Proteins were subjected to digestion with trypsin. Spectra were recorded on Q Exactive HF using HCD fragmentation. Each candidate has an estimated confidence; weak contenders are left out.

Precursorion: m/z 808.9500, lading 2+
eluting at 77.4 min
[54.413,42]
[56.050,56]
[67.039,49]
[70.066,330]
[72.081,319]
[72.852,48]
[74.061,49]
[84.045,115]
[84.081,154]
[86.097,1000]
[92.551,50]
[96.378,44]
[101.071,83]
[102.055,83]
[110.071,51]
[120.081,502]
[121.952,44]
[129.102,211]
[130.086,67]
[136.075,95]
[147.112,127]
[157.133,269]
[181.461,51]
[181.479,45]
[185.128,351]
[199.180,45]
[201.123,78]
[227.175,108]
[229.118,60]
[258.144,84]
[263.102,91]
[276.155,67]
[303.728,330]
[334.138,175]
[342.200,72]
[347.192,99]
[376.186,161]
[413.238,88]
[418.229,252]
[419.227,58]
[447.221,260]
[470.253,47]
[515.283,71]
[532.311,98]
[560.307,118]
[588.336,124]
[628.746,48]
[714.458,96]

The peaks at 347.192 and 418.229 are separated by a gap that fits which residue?
With a residue mass of 71.037, alanine (A) matches the gap of 71.037.

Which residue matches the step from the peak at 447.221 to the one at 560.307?
Here the gap is 113.086, a match for leucine or isoleucine (L/I) with its residue mass of 113.084.

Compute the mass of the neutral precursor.
1615.885 Da, calculated as (m/z − 1.00728) × 2.

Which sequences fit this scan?
LAFDLLQDLGIAAEK
Match probability: 99%

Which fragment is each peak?
immonium L/I at 86.097; immonium F at 120.081; b2 at 185.128; a2 at 157.133; b4 at 447.221; y4 at 418.229; y1-H2O at 129.102; int(AFD) at 334.138; int(FDL) at 376.186; immonium K-NH3 at 84.081; y1 at 147.112; y6 at 588.336; b5 at 560.307; immonium E-H2O at 84.045; int(LL) at 227.175; y3 at 347.192; a5 at 532.311; int(FD) at 263.102; y2-H2O at 258.144; immonium E at 102.055; immonium Q at 101.071; int(DL-CO) at 201.123; int(DLL) at 342.200; y2 at 276.155; y1-NH3 at 130.086; int(DL) at 229.118; a4 at 419.227; int(LL-CO) at 199.180

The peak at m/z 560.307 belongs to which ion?
m/z 560.307 is identified as b5, representing the first 5 residues (LAFDL), charge 1+.